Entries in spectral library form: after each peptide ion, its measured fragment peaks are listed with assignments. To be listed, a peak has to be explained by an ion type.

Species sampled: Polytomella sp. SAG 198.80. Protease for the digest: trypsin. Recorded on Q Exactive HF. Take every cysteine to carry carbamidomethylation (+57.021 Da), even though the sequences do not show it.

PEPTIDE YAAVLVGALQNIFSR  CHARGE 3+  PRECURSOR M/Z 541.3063
101.071 1 immonium Q
120.081 9 immonium F
136.076 9 immonium Y
143.117 3 int. AV-CO
171.112 2 int. AV
175.118 6 y1
207.113 7 a2
213.161 4 int. VL
235.107 11 b2
245.125 4 y2-NH3
262.150 5 y2
306.144 12 b3
392.195 9 y3-NH3
405.213 10 b4
409.218 35 y3
522.305 21 y4
636.346 100 y5
674.387 26 b7
747.375 52 y6-NH3
764.397 79 y6
877.491 26 y7
1005.536 63 y9
Confidence in the match: 0.99

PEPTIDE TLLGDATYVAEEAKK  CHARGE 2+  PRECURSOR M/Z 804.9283
129.102 4 y1-H2O
136.075 3 immonium Y
147.112 1 y1
171.112 1 int. LG
187.143 13 a2
200.138 2 int. AK
215.138 10 b2
286.138 3 int. LGD
300.154 5 int. VAE
330.128 1 int. AEE
346.244 2 y3
399.221 8 int. LLGD
475.284 5 y4
553.288 2 b6-H2O
604.320 7 y5
641.312 2 y12²⁺
675.366 19 y6
774.437 18 y7
937.496 30 y8
1038.537 28 y9
1109.574 24 y10
1224.600 24 y11
1281.630 100 y12
1394.708 67 y13
Confidence in the match: 0.99

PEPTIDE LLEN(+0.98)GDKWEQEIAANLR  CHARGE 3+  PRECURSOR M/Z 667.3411
159.091 1 immonium W
175.118 2 y1
199.180 12 a2
215.139 2 int. LE-CO
227.175 5 b2
243.133 1 int. LE
244.129 1 int. DK
385.219 1 y3-NH3
402.246 3 y3
416.177 1 int. N(+0.98)GDK
473.282 10 y4
487.231 1 int. GDKW
544.319 32 y5
657.402 26 y6
679.365 8 y11²⁺
765.386 13 y13²⁺
786.444 31 y7
814.389 5 y14-NH3²⁺
822.898 20 y14²⁺
878.415 18 y15-H2O²⁺
887.415 12 y15²⁺
897.471 6 y8-NH3
914.500 43 y8
943.955 6 y16²⁺
1025.526 16 y9-H2O
1043.545 83 y9
1229.625 100 y10
Confidence in the match: 0.99